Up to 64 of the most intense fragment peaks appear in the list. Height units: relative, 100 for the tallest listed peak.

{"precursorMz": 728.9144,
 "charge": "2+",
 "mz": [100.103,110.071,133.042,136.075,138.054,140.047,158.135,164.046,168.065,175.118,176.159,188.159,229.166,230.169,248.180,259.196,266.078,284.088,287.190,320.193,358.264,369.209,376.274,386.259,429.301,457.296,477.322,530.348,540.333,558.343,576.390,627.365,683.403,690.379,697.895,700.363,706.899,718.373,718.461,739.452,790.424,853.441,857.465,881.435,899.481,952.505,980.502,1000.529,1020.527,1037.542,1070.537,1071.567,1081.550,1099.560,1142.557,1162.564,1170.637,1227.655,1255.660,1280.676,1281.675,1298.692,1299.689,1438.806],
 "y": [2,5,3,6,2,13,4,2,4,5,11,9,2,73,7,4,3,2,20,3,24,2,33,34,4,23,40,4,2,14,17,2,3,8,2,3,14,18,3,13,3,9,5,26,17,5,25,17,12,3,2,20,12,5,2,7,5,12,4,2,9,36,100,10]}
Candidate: [TMT6plex]-GVATC[Carbamidomethyl]YVTK[TMT6plex]
Chance of being right: 99%
Also possible: none found
Modifications: a TMT 6/10/11-plex tag on the N-terminus, carbamidomethylation on C5 and a TMT 6/10/11-plex tag on K9; Error: -1.3 ppm; Intensity explained: 60%; Species: Nematostella vectensis; Observed mass: 1455.814 Da; Order taken from the database: none
Ion assignments: 376.27 y1 | 477.32 y2 | 576.39 y3 | 739.45 y4 | 899.48 y5 | 1000.53 y6 | 1071.57 y7 | 1170.64 y8 | 287.19 b1 | 386.26 b2 | 457.30 b3 | 558.34 b4 | 718.37 b5 | 881.44 b6 | 980.50 b7 | 1081.55 b8 | 540.33 b4-H2O | 700.36 b5-H2O | 259.20 a1 | 358.26 a2 | 429.30 a3 | 530.35 a4 | 690.38 a5 | 853.44 a6 | 952.51 a7 | 133.04 imm. C(cam) | 136.08 imm. Y | 230.17 tag ion

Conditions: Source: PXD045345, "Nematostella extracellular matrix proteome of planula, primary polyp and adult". The analysed material came from Nematostella vectensis. Recorded for this sample: material: decellularized mesoglea (extracellular matrix). The protein sample was treated with trypsin for digestion. Which instrument? Q Exactive.